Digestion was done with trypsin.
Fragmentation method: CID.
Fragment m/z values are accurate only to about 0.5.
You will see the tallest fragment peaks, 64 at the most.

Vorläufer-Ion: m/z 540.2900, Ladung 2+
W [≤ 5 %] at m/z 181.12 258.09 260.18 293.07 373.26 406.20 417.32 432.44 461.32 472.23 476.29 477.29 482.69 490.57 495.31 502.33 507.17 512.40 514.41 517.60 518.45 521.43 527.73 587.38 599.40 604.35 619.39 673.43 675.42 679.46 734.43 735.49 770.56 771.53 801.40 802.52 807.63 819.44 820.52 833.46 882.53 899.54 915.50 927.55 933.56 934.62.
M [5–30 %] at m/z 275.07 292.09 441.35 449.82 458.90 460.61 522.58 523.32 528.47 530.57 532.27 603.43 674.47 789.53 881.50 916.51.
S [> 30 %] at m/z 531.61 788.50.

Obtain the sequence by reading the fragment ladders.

The precursor m/z of 540.2900 at charge 2+ translates to a neutral mass of 1078.565 Da.

y series, read from the C-terminus, beginning at water plus a proton (19.018):
y2 260.18: +241.16 = a gap consistent with K/Q + L/I
y3 373.26: +113.08 = L/I
y4 502.33: +129.07 = E
y5 603.43: +101.10 = T
y6 674.47: +71.04 = A
y7 788.50: +114.03 = N
From the last y ion to the whole peptide (MH+): 291.07 = a gap consistent with K/Q + Y

b ladder, read from the N-terminal end, beginning with a proton (1.007):
b2 292.09: +291.08 = a gap consistent with K/Q + Y
b3 406.20: +114.11 = N
b4 477.29: +71.09 = A
b(n) 820.52: +343.23 = an unassigned stretch
b(n) 933.56: +113.04 = L/I
Delta (MH+ - H2O - last b): 128.00 = K/Q

So far the sequence reads <291.08>NATELL(K/Q), with masses in place of the unread parts. L is written for L/I.

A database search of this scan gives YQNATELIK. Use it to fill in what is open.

291.08 Da is YQ, whose residues add up to 291.122.
Whole peptide: calculated 1078.566 Da, measured 1078.565.

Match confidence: secure, 99%
Peak annotations: 260.18 [y2] | 275.07 [b2-NH3] | 292.09 [b2] | 373.26 [y3] | 406.20 [b3] | 477.29 [b4] | 502.33 [y4] | 531.61 [parent-H2O++] | 603.43 [y5] | 604.35 [y5 13C] | 674.47 [y6] | 675.42 [y6 13C] | 770.56 [y7-H2O] | 771.53 [y7-NH3] | 788.50 [y7] | 789.53 [y7 13C] | 820.52 [b7] | 899.54 [y8-NH3] | 915.50 [b8-H2O] | 933.56 [b8] | 934.62 [b8 13C]